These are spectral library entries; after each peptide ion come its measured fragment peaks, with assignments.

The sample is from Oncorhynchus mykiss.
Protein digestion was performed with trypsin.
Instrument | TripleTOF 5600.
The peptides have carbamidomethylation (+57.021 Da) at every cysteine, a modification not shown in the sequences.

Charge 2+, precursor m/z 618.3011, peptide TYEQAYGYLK
202.083 3
203.092 3
211.145 6
212.155 3
217.089 5
219.118 5
219.145 5
227.096 5
228.139 5
235.106 8
237.125 98 a2
238.120 6
240.096 6
244.161 10
258.108 6
265.118 37 b2
270.186 8
274.115 15
283.141 8
284.131 8
302.112 8
311.134 11
371.192 8
394.153 8
403.174 9
421.176 10
431.156 11
480.280 13 y4
490.268 11
511.296 10
518.241 10
519.383 11
529.307 15
531.216 8
561.322 11
561.810 21
593.338 11
601.325 8
620.312 13
642.375 11
643.353 24 y5
672.317 10
714.388 35 y6
717.361 31
718.381 15
787.461 8
788.483 15
806.418 8
824.455 8
825.432 9
838.502 13
842.437 19 y7
895.528 18
896.524 39
934.423 6
936.452 11
953.481 11 y8-H2O
954.433 6
966.403 6
971.480 100 y8
972.465 10
1024.598 3
1025.561 14
1134.571 6
Posterior probability: 0.99

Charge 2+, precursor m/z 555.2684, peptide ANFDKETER
226.117 17
282.090 17
296.079 17
296.127 17
328.157 17
352.878 17
356.063 17
357.240 17
360.108 17
405.207 40 y3
405.794 25
462.729 25 y7++
534.246 83 y4
537.209 44
546.270 36 prec-H2O++
606.307 17
662.344 58 y5
699.372 17
777.389 75 y6
778.365 17
788.347 17 b7-H2O
818.403 84
851.166 17
852.417 17
906.401 20
909.420 17
924.442 100 y7
946.434 17
963.411 17
1035.508 17
1036.465 41
1036.562 17
1038.479 17 y8
1049.479 17
1092.523 28
1175.515 9
Posterior probability: 0.99

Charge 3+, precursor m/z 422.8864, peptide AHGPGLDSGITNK
203.069 2
209.105 9 b2
211.154 2
221.103 2
226.159 3
241.134 2
244.167 17
249.161 3
258.152 2
261.155 8 y2
266.134 3
277.161 3
278.138 3
288.201 8
310.176 3 y6++
320.136 4
320.692 3
324.657 3 b7++
329.693 3
334.185 4
345.177 9 y3-NH3
357.223 6
362.202 24 y3
385.163 3
394.209 8
401.290 7
416.879 5 prec-H2O+++
420.205 16 b5
426.275 4
440.220 5
442.313 4
456.194 3
470.303 13
475.285 12 y4
487.249 4
505.281 6
505.285 5
515.276 4 b6-H2O
530.332 11
532.304 20 y5
533.286 26 b6
573.350 14
601.350 47
602.341 7
603.311 8
617.367 22
619.327 31
640.377 3
641.371 7
648.315 5 b7
658.396 13
716.349 5 y7-H2O
716.395 4
731.391 8
734.372 12 y7
735.359 5
738.379 3
755.402 2
756.354 2
764.370 1
773.417 6
774.358 12 b9-H2O
792.346 3
844.501 100
Posterior probability: 0.99

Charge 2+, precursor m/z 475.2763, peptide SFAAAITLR
203.111 5
204.131 4
207.117 35
208.112 4
214.124 5
217.151 4
235.109 25 b2
237.124 33
251.105 5
263.140 7
265.125 7
286.157 5
306.144 14 b3
377.174 5
384.168 7
389.261 18
432.245 4
452.181 4
485.295 5
502.326 12
570.324 11
573.371 40 y5
629.357 5
644.404 39 y6
656.294 5
685.321 7
685.376 13
715.445 100 y7
730.329 7
736.385 5
737.416 4
758.393 4
760.277 4
778.411 4
804.327 4
835.476 5
848.431 11
862.512 4 y8
863.479 4
935.451 5
1183.546 2
1224.515 2
1340.478 2
Posterior probability: 0.99

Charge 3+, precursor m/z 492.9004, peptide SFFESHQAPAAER
205.093 5
207.115 100 a2
208.125 7
209.099 7
209.719 5
217.097 5 b2-H2O
225.113 5
231.391 5
235.112 10 b2
244.169 5
272.152 15 y5++
299.137 18
360.197 12
369.171 10
375.206 10 y3
380.191 10
400.241 7
422.198 7
440.224 10 y8++
445.246 10
456.821 12
483.745 20 y9++
543.289 68 y5
544.307 25
545.322 15
614.324 37 y6
622.293 3
629.249 12
659.343 48
667.380 12
700.310 10
725.352 10 y7-NH3
737.359 10
742.382 50 y7
749.342 15
752.351 10
771.331 7
776.368 7
822.411 17
826.426 32
839.421 7
846.448 5
847.374 7
864.363 7
879.362 5
916.372 5
966.463 10 y9
967.450 3
1088.602 2
1242.571 77 y11
1244.427 2
1299.464 2
1300.518 2
1437.611 3
Posterior probability: 0.99